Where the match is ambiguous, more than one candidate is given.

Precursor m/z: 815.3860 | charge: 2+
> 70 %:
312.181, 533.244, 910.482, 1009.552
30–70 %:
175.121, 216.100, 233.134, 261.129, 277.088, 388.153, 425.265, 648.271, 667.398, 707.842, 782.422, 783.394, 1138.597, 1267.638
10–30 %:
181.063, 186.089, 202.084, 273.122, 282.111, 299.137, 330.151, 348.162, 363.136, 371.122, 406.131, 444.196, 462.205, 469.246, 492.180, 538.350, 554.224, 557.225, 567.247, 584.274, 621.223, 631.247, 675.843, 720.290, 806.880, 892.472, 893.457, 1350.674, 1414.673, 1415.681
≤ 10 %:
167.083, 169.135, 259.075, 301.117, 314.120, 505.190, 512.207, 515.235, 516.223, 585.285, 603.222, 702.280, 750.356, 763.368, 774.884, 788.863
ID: SQM[+15.9949]EEVQDELIHR (confidence 99%)
PTMs: oxidation on M3
Calculated monoisotopic mass: 1628.7464 Da
Error: +6.8 ppm
Bonds covered: 11 of 12
Protein's organism: Homo sapiens
Precursor neutral mass: 1628.757 Da
Order not fixed by the main ion series: S1-Q2
Explained peaks: 175.121 [y1], 216.100 [b2], 259.075 [int M[+15.9949]E-H2O], 277.088 [int M[+15.9949]E], 299.137 [b3-CH4SO], 312.181 [y2], 363.136 [b3], 406.131 [int M[+15.9949]EE], 425.265 [y3], 492.180 [b4], 538.350 [y4], 557.225 [b5-CH4SO], 621.223 [b5], 667.398 [y5], 675.843 [y11-CH4SO^2], 702.280 [b6-H2O], 707.842 [y11^2], 720.290 [b6], 782.422 [y6], 806.880 [precursor-NH3^2], 892.472 [y7-H2O], 893.457 [y7-NH3], 910.482 [y7], 1009.552 [y8], 1138.597 [y9], 1267.638 [y10], 1350.674 [y11-CH4SO], 1414.673 [y11], 1415.681 [y11 13C]

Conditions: The origin of the sample is Homo sapiens. Peptides were generated by digestion with trypsin. Peptide fragmentation: HCD.